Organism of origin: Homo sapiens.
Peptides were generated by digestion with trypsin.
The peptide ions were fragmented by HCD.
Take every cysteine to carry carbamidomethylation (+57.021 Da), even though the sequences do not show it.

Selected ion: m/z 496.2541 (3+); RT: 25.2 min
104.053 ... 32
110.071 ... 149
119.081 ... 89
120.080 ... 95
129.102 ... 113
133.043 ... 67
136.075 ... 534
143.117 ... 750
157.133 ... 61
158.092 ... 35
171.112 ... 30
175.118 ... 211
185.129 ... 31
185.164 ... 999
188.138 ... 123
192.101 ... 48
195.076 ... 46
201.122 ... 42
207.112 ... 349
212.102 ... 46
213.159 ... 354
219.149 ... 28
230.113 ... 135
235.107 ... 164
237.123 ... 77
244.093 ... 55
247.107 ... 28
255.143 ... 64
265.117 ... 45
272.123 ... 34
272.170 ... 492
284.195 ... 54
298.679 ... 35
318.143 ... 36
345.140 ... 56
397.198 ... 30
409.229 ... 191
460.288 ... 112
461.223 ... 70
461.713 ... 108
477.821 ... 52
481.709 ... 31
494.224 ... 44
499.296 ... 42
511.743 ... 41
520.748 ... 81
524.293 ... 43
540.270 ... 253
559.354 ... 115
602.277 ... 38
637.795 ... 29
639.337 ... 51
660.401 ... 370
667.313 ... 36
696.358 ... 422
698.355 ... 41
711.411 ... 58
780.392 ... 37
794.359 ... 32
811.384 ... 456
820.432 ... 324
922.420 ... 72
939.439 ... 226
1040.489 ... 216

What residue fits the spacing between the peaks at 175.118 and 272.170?
Measured gap 97.052 versus residue mass 97.053: a match to proline (P).

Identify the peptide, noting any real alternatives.
LVAYTQDGVMHPR
Est. probability: 99%

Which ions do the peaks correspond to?
185.164 a2 | 143.117 VA-CO internal | 136.075 Imm-Y | 272.170 y2 | 811.384 y7 | 696.358 y6 | 213.159 b2 | 207.112 AY-CO internal | 540.270 y4 | 939.439 y8 | 1040.489 y9 | 175.118 y1 | 409.229 y3 | 235.107 AY internal | 110.071 Imm-H | 230.113 TQ internal | 461.713 y8-NH3²⁺ | 520.748 y9²⁺ | 237.123 YT-CO internal | 922.420 y8-NH3 | 461.223 y8-H2O²⁺ | 255.143 y2-NH3 | 345.140 TQD internal | 244.093 QD internal | 284.195 b3 | 639.337 y5 | 212.102 TQ-H2O internal | 265.117 YT internal | 511.743 y9-H2O²⁺ | 602.277 y10²⁺ | 158.092 y1-NH3 | 272.123 DGV internal | 794.359 y7-NH3 | 104.053 Imm-M | 171.112 VA internal | 637.795 y11²⁺ | 247.107 YT-H2O internal

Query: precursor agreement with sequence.
Since the calculated m/z is 496.2539, the error works out to +0.4 ppm.

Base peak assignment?
That's a2 at m/z 185.164, in other words the first 2 residues (LV), charge 1+, minus CO.

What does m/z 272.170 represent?
For m/z 272.170, the assignment is y2: the last 2 residues (PR), charge 1+.